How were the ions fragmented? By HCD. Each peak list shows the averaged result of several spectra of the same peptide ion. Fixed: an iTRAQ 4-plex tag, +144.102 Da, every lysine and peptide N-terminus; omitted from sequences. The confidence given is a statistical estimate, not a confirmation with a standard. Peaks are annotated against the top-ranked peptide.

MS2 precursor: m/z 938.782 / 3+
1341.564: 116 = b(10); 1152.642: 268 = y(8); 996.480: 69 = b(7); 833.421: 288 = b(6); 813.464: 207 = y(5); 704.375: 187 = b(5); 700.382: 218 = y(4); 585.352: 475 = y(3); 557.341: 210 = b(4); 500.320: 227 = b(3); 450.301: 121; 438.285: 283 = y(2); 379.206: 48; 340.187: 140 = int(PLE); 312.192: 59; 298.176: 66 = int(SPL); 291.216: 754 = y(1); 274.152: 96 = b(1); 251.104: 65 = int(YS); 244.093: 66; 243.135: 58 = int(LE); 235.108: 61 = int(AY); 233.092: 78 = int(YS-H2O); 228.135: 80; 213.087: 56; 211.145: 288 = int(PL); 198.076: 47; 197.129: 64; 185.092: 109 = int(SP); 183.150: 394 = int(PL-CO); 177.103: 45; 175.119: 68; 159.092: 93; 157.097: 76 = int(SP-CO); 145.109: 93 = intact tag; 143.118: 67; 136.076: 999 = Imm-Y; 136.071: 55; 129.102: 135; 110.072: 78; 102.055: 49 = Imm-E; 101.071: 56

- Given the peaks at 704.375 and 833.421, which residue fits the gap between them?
  Taking the difference yields 129.046, in agreement with glutamate (E), residue mass 129.043.

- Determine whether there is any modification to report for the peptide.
  Yes. To report: oxidation on M5.

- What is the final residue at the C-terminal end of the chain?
  Lysine, written K.

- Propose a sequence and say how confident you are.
  EILGM(ox)EYDDDAYSPLELDFFK (very high)

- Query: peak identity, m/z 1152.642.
  The annotation at m/z 1152.642 is y(8), which stands for the last 8 residues (PLELDFFK), charge 1+.

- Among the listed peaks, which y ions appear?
  y1, y2, y3, y4, y5 and y8.

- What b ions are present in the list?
  b1, b3, b4, b5, b6, b7 and b10.